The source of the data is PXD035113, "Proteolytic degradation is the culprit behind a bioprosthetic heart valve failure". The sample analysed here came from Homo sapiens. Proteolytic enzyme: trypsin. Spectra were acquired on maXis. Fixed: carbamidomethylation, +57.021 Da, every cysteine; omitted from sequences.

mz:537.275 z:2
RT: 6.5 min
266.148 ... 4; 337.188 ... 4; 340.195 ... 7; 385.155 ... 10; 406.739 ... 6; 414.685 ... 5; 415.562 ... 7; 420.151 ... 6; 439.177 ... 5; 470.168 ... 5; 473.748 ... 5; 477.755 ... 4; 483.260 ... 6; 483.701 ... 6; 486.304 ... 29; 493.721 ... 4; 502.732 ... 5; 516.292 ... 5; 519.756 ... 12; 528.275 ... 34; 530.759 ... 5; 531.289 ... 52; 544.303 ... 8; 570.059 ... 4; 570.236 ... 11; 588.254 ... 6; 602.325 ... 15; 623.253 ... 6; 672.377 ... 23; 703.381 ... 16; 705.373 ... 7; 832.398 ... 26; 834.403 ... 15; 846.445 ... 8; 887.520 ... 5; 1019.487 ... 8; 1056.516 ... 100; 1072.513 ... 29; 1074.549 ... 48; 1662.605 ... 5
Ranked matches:
1. QICADPNKK, probable, 90%
Mods: only the fixed ones | Calculated monoisotopic mass: 1072.5335 Da | Intensity explained: 25% | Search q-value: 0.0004 | Protein's organism: Homo sapiens | Observed mass: 1072.535 Da
Explained peaks: 528.275: p-18^2+, 486.304: y4, 832.398: y7, 672.377: y6, 570.236: b5-18, 385.155: b3-17, 340.195: internal-PNK, 588.254: b5